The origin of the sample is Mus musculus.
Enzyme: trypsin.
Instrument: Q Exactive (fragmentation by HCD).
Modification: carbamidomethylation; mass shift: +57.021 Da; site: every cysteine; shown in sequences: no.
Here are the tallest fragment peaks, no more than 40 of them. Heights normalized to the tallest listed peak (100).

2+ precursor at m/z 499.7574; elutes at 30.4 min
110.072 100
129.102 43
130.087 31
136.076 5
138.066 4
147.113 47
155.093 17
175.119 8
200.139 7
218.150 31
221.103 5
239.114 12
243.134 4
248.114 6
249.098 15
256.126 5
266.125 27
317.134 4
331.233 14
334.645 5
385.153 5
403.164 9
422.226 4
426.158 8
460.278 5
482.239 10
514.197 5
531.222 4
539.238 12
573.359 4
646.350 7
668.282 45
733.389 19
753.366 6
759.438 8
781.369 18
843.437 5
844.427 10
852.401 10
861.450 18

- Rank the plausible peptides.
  {"HQCLELAK": "secure, 99%"}

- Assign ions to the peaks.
  m/z 110.072: imm H
m/z 147.113: y1
m/z 668.282: b5
m/z 129.102: y1-H2O
m/z 130.087: y1-NH3
m/z 218.150: y2
m/z 266.125: b2
m/z 733.389: y6
m/z 781.369: b6
m/z 861.450: y7
m/z 249.098: b2-NH3
m/z 331.233: y3
m/z 539.238: b4
m/z 844.427: y7-NH3
m/z 852.401: b7
m/z 403.164: int CLE
m/z 426.158: b3
m/z 200.139: y2-H2O
m/z 248.114: b2-H2O
m/z 753.366: a6
m/z 334.645: b5++
m/z 385.153: int CLE-H2O
m/z 843.437: y7-H2O
m/z 460.278: y4
m/z 531.222: int QCLE
m/z 243.134: int LE
m/z 573.359: y5
m/z 422.226: y7-H2O++

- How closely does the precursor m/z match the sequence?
  Using the theoretical m/z of 499.7580, one obtains an error of -1.3 ppm.

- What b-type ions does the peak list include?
  b2, b3, b4, b5, b6 and b7.

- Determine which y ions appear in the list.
  y1, y2, y3, y4, y5, y6 and y7.